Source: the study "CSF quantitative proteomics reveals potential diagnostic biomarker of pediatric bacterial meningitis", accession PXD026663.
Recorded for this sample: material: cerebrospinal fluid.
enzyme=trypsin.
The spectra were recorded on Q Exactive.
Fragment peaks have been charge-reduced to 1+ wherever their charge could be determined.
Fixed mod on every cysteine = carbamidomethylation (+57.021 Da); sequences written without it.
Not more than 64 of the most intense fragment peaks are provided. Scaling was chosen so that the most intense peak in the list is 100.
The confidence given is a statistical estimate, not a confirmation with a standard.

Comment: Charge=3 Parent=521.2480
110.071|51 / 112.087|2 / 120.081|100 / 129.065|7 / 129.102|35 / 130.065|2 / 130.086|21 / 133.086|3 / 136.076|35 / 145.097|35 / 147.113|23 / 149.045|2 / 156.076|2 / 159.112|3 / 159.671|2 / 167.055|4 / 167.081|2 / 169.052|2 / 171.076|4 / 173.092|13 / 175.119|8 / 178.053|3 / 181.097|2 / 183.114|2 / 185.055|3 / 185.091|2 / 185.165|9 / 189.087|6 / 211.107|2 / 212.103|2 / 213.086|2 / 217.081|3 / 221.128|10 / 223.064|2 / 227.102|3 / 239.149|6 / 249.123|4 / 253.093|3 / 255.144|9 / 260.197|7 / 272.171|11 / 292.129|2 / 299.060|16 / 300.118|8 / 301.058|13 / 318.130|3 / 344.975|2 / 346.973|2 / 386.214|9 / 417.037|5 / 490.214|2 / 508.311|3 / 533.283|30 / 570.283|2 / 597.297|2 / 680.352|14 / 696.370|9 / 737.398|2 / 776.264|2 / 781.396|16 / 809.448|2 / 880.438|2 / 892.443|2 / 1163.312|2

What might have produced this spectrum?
{"TATSEYQTFFNPR": "very strong, 99%"}

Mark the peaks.
120.081	F immonium
145.097	a2
136.076	Y immonium
533.283	y4
781.396	y6
680.352	y5
173.092	b2
272.171	y2
221.128	internal-TF-CO
255.144	y2-NH3
386.214	y3
300.118	internal-TSE-H2O
175.119	y1
189.087	internal-TS
249.123	internal-TF
171.076	internal-TS-H2O
318.130	internal-TSE
217.081	internal-SE
292.129	internal-YQ
490.214	b5
212.103	internal-NP
112.087	R-NH3 immonium